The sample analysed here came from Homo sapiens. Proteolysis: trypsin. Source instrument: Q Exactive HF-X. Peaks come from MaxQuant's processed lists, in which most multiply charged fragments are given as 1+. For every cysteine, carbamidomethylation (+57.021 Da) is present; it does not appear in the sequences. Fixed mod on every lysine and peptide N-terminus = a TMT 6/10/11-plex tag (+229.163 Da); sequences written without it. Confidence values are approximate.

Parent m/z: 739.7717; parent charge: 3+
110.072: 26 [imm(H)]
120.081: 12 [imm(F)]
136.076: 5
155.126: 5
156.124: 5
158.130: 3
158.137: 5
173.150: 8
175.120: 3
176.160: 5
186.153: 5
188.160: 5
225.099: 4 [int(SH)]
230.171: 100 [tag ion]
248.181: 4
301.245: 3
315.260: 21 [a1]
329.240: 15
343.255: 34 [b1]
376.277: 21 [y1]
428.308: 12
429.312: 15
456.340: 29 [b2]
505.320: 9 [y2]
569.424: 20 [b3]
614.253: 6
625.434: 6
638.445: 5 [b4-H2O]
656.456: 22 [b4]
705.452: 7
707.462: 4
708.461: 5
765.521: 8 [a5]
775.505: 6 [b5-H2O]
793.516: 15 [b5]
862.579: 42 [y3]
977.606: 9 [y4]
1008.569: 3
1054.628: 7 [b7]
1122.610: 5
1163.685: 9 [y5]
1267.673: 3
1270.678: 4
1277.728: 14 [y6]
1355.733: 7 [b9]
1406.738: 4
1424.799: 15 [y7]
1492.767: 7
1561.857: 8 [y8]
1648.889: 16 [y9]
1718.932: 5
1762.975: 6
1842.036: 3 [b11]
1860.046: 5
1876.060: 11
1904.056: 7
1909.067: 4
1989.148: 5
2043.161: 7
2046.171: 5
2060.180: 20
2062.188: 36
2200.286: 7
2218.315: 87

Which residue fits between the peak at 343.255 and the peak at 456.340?
Gap: 113.085 | Match: leucine or isoleucine (L/I) | Residue mass: 113.084

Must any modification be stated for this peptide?
Negative.

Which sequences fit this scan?
ILLSHFNWDKEK
Confidence: 0.99

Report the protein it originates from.
E3 ubiquitin-protein ligase ARIH1 (ARIH1, Q9Y4X5), residues 133 to 144.